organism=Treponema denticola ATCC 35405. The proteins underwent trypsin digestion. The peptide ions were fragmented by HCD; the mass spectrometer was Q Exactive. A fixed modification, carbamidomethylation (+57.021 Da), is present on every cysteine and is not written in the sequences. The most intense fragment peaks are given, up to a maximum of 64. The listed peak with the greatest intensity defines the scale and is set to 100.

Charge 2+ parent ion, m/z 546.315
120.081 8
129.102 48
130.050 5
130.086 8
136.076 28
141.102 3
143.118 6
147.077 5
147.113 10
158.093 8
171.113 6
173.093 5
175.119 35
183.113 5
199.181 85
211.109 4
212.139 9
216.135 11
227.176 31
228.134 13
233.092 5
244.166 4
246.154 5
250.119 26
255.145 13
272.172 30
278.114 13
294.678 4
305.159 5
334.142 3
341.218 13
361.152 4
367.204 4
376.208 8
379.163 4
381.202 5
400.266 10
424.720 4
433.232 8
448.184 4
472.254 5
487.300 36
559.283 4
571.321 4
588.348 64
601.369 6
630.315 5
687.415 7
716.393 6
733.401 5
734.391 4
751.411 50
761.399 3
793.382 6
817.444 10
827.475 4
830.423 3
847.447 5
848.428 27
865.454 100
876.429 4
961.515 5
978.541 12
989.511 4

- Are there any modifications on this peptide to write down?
  Modifications to report: none.

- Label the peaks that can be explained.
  [(175.119, "y1 +R"), (272.172, "y2 +P"), (400.266, "y3 +K"), (487.300, "y4 +S"), (588.348, "y5 +T"), (294.678, "y5^2+"), (751.411, "y6 +Y"), (376.208, "y6^2+"), (865.454, "y7 +N"), (433.232, "y7^2+"), (978.541, "y8 +L"), (227.176, "b2 +LL"), (341.218, "b3 +N"), (158.093, "y1-NH3"), (255.145, "y2-NH3"), (571.321, "y5-NH3"), (733.401, "y6-H2O"), (734.391, "y6-NH3"), (367.204, "y6-H2O^2+"), (847.447, "y7-H2O"), (848.428, "y7-NH3"), (424.720, "y7-NH3^2+"), (961.515, "y8-NH3"), (199.181, "a2"), (216.135, "SK internal"), (228.134, "LN internal"), (250.119, "NY-CO internal"), (278.114, "NY internal"), (361.152, "NYT-H2O internal"), (379.163, "NYT internal"), (136.076, "Y immonium")]

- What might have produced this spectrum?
  1) LLNYTSKPR - very strong, 99%

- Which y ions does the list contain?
  y1, y2, y3, y4, y5, y6, y7 and y8.

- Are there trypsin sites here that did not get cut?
  The peptide contains none.